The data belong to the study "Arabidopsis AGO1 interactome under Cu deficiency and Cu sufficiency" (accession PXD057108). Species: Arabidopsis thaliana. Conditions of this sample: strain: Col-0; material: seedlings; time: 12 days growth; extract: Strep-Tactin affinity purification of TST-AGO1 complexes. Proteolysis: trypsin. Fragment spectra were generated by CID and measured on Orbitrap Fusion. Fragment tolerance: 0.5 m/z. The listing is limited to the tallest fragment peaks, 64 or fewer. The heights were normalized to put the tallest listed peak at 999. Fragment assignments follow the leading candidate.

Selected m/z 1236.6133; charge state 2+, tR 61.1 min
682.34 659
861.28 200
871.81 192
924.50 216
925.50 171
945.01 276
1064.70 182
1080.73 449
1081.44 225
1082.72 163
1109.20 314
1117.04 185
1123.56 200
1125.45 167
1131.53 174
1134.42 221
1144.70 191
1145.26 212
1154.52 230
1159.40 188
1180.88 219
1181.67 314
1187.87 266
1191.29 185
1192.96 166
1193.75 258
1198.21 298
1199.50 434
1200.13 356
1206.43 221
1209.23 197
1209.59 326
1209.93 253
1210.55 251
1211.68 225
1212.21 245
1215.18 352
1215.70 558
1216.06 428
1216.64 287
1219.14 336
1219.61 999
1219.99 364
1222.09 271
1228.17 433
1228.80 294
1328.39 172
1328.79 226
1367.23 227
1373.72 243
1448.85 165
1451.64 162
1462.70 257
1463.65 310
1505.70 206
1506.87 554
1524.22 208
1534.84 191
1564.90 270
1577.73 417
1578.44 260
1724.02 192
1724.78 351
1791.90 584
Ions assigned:
682.34  y6+
1080.73  y9+
1209.59  y10+
1134.42  b12+
924.50  y8+
1505.70  y13-NH3+
861.28  b9-H2O+
Leading candidate: GQAGGLTFFAPSEERLESGLYSR
Estimated confidence: possible